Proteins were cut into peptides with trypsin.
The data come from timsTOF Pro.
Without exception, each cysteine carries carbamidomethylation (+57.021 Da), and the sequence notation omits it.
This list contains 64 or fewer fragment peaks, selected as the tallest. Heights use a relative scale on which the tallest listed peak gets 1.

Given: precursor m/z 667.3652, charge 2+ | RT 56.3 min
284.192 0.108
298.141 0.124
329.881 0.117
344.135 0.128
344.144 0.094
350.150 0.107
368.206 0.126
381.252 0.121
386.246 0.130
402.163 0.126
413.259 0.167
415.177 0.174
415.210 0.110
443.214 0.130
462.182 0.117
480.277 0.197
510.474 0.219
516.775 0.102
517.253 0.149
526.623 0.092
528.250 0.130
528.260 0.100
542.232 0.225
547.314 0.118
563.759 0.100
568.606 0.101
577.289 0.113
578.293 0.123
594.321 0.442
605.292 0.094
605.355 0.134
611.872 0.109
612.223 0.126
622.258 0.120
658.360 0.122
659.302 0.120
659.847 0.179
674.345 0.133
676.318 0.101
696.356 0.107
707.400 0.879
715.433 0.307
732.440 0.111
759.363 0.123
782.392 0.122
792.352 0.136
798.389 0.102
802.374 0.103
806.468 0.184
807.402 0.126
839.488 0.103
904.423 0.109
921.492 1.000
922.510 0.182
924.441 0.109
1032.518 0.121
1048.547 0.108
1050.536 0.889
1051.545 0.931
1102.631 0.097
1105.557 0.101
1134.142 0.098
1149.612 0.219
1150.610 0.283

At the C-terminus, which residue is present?
K (lysine).

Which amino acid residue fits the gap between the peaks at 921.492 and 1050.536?
Difference 129.044, in line with glutamate (E) (residue mass 129.043).

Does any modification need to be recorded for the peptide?
No.

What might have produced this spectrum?
ALVEDVINYAVK
ID confidence: very strong

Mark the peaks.
284.192 = b3, 344.144 = internal VED, 480.277 = y4, 517.253 = y9-NH3++, 528.260 = b5, 577.289 = y5-NH3, 594.321 = y5, 658.360 = precursor-H2O++, 707.400 = y6, 806.468 = y7, 921.492 = y8, 1032.518 = y9-H2O, 1050.536 = y9, 1051.545 = y9 iso1, 1149.612 = y10, 1150.610 = y10 iso1

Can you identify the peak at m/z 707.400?
The signal at m/z 707.400 corresponds to y6, namely the last 6 residues (INYAVK), charge 1+.

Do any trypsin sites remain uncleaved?
Missed sites: 0.

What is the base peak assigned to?
Peak m/z 921.492 -> y8: the last 8 residues (DVINYAVK), charge 1+.